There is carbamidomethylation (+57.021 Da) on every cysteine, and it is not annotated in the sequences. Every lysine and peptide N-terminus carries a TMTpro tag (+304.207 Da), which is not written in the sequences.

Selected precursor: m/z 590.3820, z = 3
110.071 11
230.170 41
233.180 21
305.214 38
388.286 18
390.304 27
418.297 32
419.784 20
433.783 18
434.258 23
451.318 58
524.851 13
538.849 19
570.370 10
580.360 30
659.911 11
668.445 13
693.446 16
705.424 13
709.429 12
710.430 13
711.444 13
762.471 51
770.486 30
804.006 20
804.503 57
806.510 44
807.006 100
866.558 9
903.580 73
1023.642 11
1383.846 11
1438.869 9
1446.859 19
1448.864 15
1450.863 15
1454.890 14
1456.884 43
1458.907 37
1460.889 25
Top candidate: EKPLLEK (prob. 0.98)
Theoretical neutral mass: 1768.1280 Da
Protein: Albumin (ALB, P02768)
Cleavage: one end was not made by the enzyme
Residues the ladder does not order: P3-L4
Assignments: 305.214 (tag ion), 433.783 (b2²⁺), 434.258 (b1), 451.318 (y1), 538.849 (b4²⁺), 580.360 (y2), 659.911 (b6²⁺), 668.445 (y6²⁺), 693.446 (y3), 866.558 (b2), 903.580 (y5)

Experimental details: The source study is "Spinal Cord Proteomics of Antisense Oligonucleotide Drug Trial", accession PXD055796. Taxon: Homo sapiens. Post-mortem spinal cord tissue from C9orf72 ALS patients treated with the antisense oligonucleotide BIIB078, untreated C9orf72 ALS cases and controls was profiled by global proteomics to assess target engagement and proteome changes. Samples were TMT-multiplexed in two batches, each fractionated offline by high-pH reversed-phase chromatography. Conditions of this sample: run type: fraction series; material: spinal cord tissue; extract: high-pH reversed-phase peptide fraction; fraction: 06. Proteins were digested with trypsin. Which instrument and fragmentation? Orbitrap Astral and HCD.